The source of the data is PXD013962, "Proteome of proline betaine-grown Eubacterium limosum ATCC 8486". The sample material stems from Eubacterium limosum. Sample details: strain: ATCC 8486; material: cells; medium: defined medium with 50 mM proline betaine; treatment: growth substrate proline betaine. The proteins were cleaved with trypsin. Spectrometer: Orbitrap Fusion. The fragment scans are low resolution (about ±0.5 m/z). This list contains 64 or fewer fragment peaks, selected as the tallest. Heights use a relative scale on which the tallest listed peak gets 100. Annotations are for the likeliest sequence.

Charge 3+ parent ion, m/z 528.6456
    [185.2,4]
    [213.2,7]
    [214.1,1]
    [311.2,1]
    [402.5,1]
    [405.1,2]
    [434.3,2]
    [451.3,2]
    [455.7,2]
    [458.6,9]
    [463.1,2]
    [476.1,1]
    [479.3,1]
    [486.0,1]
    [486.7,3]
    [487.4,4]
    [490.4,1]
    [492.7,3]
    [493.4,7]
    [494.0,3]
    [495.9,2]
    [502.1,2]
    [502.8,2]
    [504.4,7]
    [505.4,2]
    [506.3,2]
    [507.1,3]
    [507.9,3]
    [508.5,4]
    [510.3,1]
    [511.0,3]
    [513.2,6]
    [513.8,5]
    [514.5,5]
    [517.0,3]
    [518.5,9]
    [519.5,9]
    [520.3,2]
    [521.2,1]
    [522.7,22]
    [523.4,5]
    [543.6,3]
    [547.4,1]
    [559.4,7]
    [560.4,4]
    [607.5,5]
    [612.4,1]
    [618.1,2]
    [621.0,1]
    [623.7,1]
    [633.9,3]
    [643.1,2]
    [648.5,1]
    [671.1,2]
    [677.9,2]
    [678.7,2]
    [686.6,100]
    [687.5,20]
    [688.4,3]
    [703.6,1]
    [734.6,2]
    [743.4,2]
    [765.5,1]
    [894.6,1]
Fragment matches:
a2	185.2
b2	213.2
y8^2+	458.6
y9^2+	486.7
p-H2O^3+	522.7
y10^2+	543.6
y5	559.4
y11^2+	607.5
y13^2+	686.6
Ranking: {"VISAQLGLSRPTVSR": "near certain"}
Formula: C68H122N22O21
Calculated monoisotopic mass: 1582.9155 Da
Error: -0.3 ppm
Intensity explained: 50%
Observed mass: 1582.915 Da